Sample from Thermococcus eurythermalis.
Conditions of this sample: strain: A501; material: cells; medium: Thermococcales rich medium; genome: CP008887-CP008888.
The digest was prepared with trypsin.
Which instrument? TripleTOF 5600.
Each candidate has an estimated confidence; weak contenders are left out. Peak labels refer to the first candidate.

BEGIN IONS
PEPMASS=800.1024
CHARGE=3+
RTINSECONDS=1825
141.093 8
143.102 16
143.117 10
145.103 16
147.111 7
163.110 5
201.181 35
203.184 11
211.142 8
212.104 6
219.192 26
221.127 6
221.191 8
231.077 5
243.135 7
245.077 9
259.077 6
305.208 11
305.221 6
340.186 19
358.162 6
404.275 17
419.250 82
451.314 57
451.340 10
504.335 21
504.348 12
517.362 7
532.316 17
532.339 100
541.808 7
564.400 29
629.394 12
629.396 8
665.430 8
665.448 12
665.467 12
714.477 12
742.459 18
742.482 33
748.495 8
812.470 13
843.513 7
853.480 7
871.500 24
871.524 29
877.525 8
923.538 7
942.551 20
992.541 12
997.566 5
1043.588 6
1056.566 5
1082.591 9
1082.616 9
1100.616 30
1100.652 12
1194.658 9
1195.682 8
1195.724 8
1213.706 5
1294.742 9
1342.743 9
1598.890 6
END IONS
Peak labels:
| m/z | ion |
|---|---|
| 451.314 | y1 |
| 564.400 | y2 |
| 665.448 | y3 |
| 812.470 | y4 |
| 1056.566 | y6 |
| 419.250 | b1 |
| 532.339 | b2 |
| 629.394 | b3 |
| 742.482 | b4 |
| 871.524 | b5 |
| 942.551 | b6 |
| 1043.588 | b7 |
| 1100.616 | b8 |
| 1213.706 | b9 |
| 1342.743 | b10 |
| 877.525 | y5-CH4SO |
| 1082.616 | b8-H2O |
| 1195.682 | b9-H2O |
| 504.348 | a2 |
| 714.477 | a4 |
| 211.142 | internal LP |
| 243.135 | internal LE |
| 245.077 | internal ED |
| 340.186 | internal PLE |
| 358.162 | internal LED |
Leading candidate: [+304.2054]-NLPLEATGLEDEM[+15.9949]TLK[+304.2054]
Probability correct: 0.99
Runners-up: n/a
Molecular formula: C90[13C]14H176N24[15N]2O35S
Error: -2.9 ppm
Share of listed intensity explained: 56%
Bonds covered: 14 of 15